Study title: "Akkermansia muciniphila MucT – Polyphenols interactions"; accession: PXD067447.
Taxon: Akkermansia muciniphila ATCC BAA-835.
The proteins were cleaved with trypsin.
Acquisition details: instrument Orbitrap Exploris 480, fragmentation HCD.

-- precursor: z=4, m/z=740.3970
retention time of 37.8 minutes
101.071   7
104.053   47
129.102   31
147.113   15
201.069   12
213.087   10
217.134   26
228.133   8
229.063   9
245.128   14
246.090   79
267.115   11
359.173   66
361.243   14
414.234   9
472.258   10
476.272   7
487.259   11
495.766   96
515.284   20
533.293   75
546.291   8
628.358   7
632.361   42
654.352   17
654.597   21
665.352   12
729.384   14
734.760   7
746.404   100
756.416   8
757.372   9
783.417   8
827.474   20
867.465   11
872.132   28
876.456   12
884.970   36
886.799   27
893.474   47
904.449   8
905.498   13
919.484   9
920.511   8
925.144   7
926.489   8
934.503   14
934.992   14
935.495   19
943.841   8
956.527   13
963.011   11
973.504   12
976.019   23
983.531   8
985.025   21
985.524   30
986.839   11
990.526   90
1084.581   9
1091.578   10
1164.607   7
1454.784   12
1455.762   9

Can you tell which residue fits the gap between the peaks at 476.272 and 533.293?
The difference is 57.021, which corresponds to glycine (G), residue mass 57.021.

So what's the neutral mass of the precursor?
2957.559 Da, i.e. (m/z − 1.00728) × 4.

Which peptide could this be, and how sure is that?
MNIINKIEQEQLKADVTPFNVGDTIK
Certainty: 0.99

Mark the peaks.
{"y1": 147.113, "y3": 361.243, "y4": 476.272, "y5": 533.293, "y6": 632.361, "y7": 746.404, "y8": 893.474, "y9": 990.526, "y9++": 495.766, "y10": 1091.578, "y10++": 546.291, "y23+++": 867.465, "b2": 246.090, "b3": 359.173, "b4": 472.258, "b7": 827.474, "b8": 956.527, "b9": 1084.581, "b15++": 884.970, "b16++": 934.503, "b17++": 985.025, "y1-H2O": 129.102, "y5-H2O": 515.284, "y7-NH3": 729.384, "y9-NH3": 973.504, "b2-NH3": 229.063, "b13-NH3++": 783.417, "b17-H2O++": 976.019, "int PF-CO": 217.134, "int NI": 228.133, "int PF": 245.128, "int KADV": 414.234, "immonium Q": 101.071, "immonium M": 104.053, "b17++ M+1": 985.524}

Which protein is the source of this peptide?
Large ribosomal subunit protein bL19 (rplS, B2UM93), residues 1 to 26.

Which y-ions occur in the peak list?
y1, y3, y4, y5, y6, y7, y8, y9, y10 and y23.